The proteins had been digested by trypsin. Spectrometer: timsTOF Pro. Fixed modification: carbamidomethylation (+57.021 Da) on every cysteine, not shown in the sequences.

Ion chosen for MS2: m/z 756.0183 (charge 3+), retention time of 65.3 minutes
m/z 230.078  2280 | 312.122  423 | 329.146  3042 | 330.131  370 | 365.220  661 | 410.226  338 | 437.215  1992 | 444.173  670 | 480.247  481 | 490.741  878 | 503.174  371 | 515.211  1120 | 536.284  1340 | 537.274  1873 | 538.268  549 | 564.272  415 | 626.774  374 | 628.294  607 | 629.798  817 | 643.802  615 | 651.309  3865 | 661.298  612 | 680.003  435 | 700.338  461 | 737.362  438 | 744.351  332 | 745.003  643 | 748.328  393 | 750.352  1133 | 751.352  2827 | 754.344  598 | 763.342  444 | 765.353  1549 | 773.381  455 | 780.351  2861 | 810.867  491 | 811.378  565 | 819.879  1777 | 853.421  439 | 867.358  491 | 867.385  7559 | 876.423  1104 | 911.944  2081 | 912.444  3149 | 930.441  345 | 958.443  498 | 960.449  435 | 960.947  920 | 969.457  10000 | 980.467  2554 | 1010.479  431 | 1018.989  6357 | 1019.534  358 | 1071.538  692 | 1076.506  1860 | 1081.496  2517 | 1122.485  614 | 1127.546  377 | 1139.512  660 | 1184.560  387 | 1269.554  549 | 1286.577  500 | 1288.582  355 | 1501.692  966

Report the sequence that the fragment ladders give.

With m/z 756.0183 and charge 3+, the precursor has a neutral mass of 2265.033 Da.

The y series is read from the C-terminus and starts from water plus a proton (19.018):
y ion 365.220: +346.202 = a gap that this step does not resolve
y ion 480.247: +115.027 = D
y ion 537.274: +57.027 = G
y ion 651.309: +114.035 = N
y ion 780.351: +129.042 = E
y ion 867.385: +87.034 = S
y ion 980.467: +113.082 = L/I
y ion 1127.546: +147.079 = F
y ion 1184.560: +57.014 = G
y ion 1501.692: +317.132 = possibly M + W (order not shown)
From the final y ion to the full peptide (MH+): 764.35 = a gap that this step does not resolve

The b series is read from the N-terminus and starts from a proton (1.007):
b2 230.078: +229.071 = possibly D + N (order not shown)
b3 329.146: +99.068 = V
b4 444.173: +115.027 = D
b5 515.211: +71.038 = A
b6 628.294: +113.083 = L/I
b7 765.353: +137.059 = H
b ion 1139.512: +374.159 = a gap that this step does not resolve
b ion 1286.577: +147.065 = F

Combined: <gap 229.071>VDALH<gap 317.132>GFLSENGD<gap 346.202>. These steps give only the mass of each gap. Mass does not tell L from I, so L stands for either.

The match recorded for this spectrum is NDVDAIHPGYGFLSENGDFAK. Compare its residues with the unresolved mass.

229.071 = ND (calculated 229.070)
317.132 = PGY (calculated 317.138)
346.202 = FAK (calculated 346.200)
Whole peptide: calculated 2265.034 Da, measured 2265.033.

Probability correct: 99%
Peak labels: b2 (230.078); b3-NH3 (312.122); b3 (329.146); int(DVD) (330.131); y3 (365.220); int(DAIH) (437.215); b4 (444.173); y4 (480.247); y9 2+ (490.741); b5 (515.211); y5 (537.274); y10 2+ (564.272); b6 (628.294); b12 2+ (643.802); y6 (651.309); b13 2+ (700.338); a7 (737.362); b7-NH3 (748.328); precursor-NH3 3+ (750.352); y14 2+ (751.352); b7 (765.353); y7 (780.351); y15-H2O 2+ (810.867); y15-NH3 2+ (811.378); y15 2+ (819.879); y8 (867.385); y16 2+ (876.423); y17 2+ (911.944); y17 2+ 13C (912.444); y18-H2O 2+ (960.449); y18-NH3 2+ (960.947); y18 2+ (969.457); y9 (980.467); y19-NH3 2+ (1010.479); y19 2+ (1018.989); y20 2+ (1076.506); b11-NH3 (1122.485); y10 (1127.546); b11 (1139.512); y11 (1184.560); b12-NH3 (1269.554); b12 (1286.577); y14 (1501.692)